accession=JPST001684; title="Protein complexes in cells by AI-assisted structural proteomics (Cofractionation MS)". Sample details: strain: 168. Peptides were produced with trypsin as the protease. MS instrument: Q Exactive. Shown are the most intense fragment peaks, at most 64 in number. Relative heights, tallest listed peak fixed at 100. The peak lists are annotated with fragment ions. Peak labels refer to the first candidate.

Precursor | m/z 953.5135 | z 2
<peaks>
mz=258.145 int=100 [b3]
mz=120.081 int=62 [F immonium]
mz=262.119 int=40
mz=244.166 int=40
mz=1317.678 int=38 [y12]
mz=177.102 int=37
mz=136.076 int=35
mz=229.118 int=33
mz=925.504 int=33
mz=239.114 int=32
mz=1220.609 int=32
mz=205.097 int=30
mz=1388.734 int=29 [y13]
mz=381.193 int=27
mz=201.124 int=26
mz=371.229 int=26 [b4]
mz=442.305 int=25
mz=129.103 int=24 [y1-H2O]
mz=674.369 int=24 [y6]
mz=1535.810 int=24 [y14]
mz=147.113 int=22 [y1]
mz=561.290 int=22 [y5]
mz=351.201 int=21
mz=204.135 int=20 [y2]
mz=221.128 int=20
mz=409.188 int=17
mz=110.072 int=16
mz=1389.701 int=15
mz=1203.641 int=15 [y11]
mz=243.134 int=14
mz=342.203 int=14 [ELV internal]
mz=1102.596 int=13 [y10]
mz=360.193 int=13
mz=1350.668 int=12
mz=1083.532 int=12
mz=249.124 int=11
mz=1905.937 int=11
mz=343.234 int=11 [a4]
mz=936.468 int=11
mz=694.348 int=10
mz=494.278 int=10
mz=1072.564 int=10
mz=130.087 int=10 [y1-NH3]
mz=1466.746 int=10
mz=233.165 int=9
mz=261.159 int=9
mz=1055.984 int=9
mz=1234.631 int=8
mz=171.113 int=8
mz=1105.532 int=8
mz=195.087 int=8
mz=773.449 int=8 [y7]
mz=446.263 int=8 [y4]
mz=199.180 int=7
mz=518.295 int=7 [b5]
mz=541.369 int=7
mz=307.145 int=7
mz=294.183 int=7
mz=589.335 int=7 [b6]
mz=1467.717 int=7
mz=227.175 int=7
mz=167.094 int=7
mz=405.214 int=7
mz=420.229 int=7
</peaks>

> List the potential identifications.
SGLLFANTSELVIDLEGK (firm)

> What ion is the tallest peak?
The ion observed at m/z 258.145 is b3. It represents the first 3 residues (SGL), charge 1+.

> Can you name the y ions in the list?
y1, y2, y4, y5, y6, y7, y10, y11, y12, y13 and y14.